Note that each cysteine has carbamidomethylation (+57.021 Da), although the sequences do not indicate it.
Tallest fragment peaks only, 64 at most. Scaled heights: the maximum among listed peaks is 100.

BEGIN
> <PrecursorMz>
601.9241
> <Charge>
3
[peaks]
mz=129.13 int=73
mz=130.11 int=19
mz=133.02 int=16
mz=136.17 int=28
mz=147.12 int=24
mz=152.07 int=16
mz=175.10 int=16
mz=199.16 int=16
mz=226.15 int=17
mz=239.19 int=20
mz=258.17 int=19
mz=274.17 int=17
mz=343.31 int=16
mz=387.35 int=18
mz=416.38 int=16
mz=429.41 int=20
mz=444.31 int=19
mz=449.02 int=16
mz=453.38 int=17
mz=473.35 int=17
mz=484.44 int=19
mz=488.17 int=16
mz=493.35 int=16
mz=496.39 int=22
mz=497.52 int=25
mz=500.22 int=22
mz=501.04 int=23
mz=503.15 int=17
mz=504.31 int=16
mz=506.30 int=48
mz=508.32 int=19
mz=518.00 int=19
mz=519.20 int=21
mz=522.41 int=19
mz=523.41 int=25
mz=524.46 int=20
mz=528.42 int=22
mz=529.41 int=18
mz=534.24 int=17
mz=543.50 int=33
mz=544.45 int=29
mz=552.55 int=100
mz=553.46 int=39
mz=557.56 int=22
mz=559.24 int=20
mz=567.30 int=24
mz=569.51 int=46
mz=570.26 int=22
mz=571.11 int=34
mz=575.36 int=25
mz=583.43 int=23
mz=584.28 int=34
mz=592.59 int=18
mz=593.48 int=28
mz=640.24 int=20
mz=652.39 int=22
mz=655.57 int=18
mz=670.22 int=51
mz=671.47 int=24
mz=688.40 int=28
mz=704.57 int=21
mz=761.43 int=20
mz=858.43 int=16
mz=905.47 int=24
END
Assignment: THSTSSSLGSGES[+79.9663]PFSR
Confidence in the match: 0.90
Other contenders: THSTSSSLGS[+79.9663]GESPFSR, 0.05
PTMs: phosphorylation on S13; Monoisotopic mass: 1802.7472 Da; Error: +1.8 ppm; Share of listed intensity explained: 19%; Cleavages seen: 6 of 16; Organism: Homo sapiens; Residues whose order the peaks leave open: T1-H2, S3-S7, L8-G9, G11-S13, P14-S16
Peak identities (best match): y1+ = 175.10; b2+ = 239.19; y9-H3PO4++ = 453.38; b10++ = 473.35; y4+ = 506.30; p-H3PO4+++ = 569.51; y5-H3PO4+ = 575.36; b7-H2O+ = 670.22; b7+ = 688.40; y7-H3PO4+ = 761.43; b9+ = 858.43

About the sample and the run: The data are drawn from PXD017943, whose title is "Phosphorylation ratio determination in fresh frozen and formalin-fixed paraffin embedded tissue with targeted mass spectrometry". Source species: Homo sapiens. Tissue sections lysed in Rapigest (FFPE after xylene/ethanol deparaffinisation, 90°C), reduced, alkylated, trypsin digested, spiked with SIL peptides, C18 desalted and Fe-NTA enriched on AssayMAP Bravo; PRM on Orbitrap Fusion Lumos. Experimental condition: material: fresh frozen brain tissue; clinical group: normal brain. The instrument used was Orbitrap Fusion Lumos. Low-resolution MS/MS; allow 0.5 m/z on fragment masses.